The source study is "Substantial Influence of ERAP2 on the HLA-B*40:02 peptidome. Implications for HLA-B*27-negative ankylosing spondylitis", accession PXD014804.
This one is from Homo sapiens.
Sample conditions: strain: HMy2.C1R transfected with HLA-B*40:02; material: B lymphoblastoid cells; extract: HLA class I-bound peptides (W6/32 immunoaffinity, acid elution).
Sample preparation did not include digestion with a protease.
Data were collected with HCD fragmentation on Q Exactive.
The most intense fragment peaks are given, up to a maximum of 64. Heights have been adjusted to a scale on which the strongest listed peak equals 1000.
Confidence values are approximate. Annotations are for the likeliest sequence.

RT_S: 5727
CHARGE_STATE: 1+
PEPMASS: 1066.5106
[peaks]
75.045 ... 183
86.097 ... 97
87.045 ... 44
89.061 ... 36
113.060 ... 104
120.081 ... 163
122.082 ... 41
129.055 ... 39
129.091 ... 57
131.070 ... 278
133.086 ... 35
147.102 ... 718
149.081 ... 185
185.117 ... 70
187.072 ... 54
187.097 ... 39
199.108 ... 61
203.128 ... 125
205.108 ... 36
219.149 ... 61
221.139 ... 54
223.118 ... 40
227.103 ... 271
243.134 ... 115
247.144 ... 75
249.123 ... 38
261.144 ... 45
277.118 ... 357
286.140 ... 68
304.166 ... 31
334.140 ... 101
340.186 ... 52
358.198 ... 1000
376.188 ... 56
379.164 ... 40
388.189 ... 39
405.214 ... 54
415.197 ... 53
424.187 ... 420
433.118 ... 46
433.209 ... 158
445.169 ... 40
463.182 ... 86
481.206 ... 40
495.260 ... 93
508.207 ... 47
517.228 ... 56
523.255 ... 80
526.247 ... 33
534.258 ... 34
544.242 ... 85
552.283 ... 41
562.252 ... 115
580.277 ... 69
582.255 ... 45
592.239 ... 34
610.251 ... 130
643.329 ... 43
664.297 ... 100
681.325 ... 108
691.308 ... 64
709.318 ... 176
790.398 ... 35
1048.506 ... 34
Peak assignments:
y2 +EL 261.144
y3 +P 358.198
y6 +VGE 643.329
y7 +F 790.398
b2 +FE 277.118
b3 +F 424.187
b4 +V 523.255
b5 +G 580.277
b6 +E 709.318
y2-H2O 243.134
y3-H2O 340.186
y5-H2O 526.247
b6-H2O 691.308
a2 249.123
a4 495.260
a5 552.283
a6 681.325
prec-H2O 1048.506
int. VGE 286.140
int. FVG 304.166
int. EFV 376.188
int. EFVG 433.209
L/I immonium 86.097
F immonium 120.081
Sequence: FEFVGEPEL
Conf.: very strong
Could also be: -
Chemical formula: C51H71N9O16 | Mass error: +1.4 ppm | Explained intensity: 47% | Cleavages seen: 6 of 8 | From protein: Oxidized purine nucleoside triphosphate hydrolase (NUDT1, P36639) | Position in protein: 72-80 | Taxon: Homo sapiens | Observed mass: 1065.503 Da